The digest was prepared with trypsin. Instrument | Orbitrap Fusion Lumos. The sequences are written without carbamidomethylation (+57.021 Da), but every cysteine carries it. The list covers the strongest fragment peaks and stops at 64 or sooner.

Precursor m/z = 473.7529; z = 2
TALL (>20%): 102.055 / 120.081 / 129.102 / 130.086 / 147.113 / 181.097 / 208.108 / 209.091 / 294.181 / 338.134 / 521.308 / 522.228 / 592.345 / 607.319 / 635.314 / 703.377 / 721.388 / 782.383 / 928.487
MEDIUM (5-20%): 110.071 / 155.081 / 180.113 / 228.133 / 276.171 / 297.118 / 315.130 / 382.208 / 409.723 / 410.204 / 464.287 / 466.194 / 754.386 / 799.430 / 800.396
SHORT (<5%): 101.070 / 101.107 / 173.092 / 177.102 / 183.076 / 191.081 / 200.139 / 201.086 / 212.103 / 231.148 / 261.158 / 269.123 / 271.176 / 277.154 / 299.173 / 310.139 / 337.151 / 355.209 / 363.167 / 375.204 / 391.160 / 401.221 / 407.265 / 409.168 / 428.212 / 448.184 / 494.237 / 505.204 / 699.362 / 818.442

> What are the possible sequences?
QPEAGGIFK
Posterior probability: 99%

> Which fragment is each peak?
y1 147.113
y2 294.181
y3 407.265
y4 464.287
y5 521.308
y5(2+) 261.158
y6 592.345
y7 721.388
y8 818.442
y8(2+) 409.723
b8 800.396
y1-H2O 129.102
y1-NH3 130.086
y2-H2O 276.171
y2-NH3 277.154
y7-H2O 703.377
b2-H2O 208.108
b2-NH3 209.091
b3-H2O 337.151
b3-NH3 338.134
b4-NH3 409.168
b5-NH3 466.194
b6-H2O 522.228
b7-H2O 635.314
b8-H2O 782.383
a1 101.070
int(EA-CO) 173.092
int(EA-H2O) 183.076
int(EA) 201.086
int(GGI) 228.133
int(AGGI) 299.173
int(EAGG) 315.130
int(GGIF) 375.204
immonium K 101.107
immonium E 102.055
immonium F 120.081

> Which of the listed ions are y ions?
y1, y2, y3, y4, y5, y6, y7 and y8.

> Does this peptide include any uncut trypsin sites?
Missed sites: 0.